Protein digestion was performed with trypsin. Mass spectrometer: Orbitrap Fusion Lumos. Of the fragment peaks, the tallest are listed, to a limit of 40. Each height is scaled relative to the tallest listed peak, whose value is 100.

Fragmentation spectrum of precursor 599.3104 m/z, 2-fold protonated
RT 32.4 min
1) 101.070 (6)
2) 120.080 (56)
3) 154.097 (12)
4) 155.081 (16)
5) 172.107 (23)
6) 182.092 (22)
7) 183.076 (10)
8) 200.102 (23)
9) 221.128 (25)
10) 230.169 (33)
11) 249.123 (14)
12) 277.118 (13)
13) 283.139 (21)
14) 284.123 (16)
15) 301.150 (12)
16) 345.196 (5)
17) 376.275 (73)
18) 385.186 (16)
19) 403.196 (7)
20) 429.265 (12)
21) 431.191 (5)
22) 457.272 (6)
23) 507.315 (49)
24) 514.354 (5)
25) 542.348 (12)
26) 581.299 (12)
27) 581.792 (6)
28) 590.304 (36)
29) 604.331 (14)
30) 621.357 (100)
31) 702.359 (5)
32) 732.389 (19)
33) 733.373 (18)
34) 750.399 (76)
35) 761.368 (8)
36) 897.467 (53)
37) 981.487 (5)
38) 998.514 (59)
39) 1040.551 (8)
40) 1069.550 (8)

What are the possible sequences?
QATFENMK(+229.16) (prob. 99%)

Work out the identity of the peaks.
101.07 (a1); 120.08 (imm. F); 172.11 (a2); 182.09 (b2-H2O); 183.08 (b2-NH3); 200.10 (b2); 221.13 (int TF-CO); 230.17 (cleaved tag); 249.12 (int TF); 277.12 (int FE); 283.14 (b3-H2O); 284.12 (b3-NH3); 301.15 (b3); 376.28 (y1); 431.19 (b4-NH3); 507.32 (y2); 590.30 (precursor-H2O(2+)); 604.33 (y3-NH3); 621.36 (y3); 732.39 (y4-H2O); 733.37 (y4-NH3); 750.40 (y4); 897.47 (y5); 981.49 (y6-NH3); 998.51 (y6); 1069.55 (y7)

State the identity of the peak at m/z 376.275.
m/z 376.275 represents y1, namely the last residue (K), charge 1+.

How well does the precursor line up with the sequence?
Theoretical m/z 599.3104; mass error 0.0 ppm.

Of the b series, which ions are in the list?
b2 and b3.

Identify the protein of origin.
Sulfotransferase (LOC101091113, A0ABI7XJ22), residues 235 to 242.